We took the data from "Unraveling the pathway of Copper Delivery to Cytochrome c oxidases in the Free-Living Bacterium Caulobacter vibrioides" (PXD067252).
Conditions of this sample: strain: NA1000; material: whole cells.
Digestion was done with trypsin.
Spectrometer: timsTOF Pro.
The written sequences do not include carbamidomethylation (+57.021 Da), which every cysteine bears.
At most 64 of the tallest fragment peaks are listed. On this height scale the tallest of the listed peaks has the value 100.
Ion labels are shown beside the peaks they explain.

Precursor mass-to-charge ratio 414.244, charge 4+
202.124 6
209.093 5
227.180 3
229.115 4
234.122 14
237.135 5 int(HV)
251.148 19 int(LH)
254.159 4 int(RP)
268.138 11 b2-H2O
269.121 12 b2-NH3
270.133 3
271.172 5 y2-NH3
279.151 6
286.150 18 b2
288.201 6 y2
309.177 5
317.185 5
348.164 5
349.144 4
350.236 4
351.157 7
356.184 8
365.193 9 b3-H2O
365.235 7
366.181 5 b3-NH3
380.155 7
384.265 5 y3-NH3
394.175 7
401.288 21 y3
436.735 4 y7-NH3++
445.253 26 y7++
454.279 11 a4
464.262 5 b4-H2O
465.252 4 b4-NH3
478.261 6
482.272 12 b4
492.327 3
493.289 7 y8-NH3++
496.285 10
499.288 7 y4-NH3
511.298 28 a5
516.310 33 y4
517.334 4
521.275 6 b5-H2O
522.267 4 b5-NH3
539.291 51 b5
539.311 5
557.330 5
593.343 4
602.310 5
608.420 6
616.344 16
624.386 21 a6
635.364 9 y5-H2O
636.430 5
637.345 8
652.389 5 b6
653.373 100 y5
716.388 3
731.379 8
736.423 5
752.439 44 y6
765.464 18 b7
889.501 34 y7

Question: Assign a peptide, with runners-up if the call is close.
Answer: ERPVGILHVHDLLR
Chance of being right: 0.99
Other possibilities: none